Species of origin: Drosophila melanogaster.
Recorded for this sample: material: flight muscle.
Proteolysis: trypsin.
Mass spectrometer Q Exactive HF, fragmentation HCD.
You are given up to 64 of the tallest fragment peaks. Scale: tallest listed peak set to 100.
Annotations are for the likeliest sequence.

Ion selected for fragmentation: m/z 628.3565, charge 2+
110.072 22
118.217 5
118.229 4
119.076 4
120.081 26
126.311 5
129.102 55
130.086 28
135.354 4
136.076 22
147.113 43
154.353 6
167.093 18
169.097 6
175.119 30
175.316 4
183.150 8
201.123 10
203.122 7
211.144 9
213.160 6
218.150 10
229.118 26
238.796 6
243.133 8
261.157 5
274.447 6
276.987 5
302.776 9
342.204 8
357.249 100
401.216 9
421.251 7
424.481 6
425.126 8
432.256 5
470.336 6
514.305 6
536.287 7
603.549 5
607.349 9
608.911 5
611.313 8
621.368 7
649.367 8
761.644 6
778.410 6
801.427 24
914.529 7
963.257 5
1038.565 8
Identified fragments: 147.113 y1 +K, 218.150 y2 +A, 607.349 y5 +LEF, 801.427 y6 +H[Carbamidomethyl], 401.216 y6++, 514.305 y8++ +IL, 229.118 b2 +ID, 342.204 b3 +I, 649.367 b5 +LH[Carbamidomethyl], 1038.565 b8 +LEF, 129.102 y1-H2O, 130.086 y1-NH3, 201.123 a2, 621.368 a5, 536.287 DILH[Carbamidomethyl] internal, 110.072 imm. H, 120.081 imm. F
Shortlist:
1) IDILH[Carbamidomethyl]LEFAK (90%)
Explained intensity: 46%
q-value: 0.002
Protein match: Alpha-actinin, sarcomeric (Actn, P18091)
Protein positions: 539-548
Order taken from the database: I1-D2, L6-F8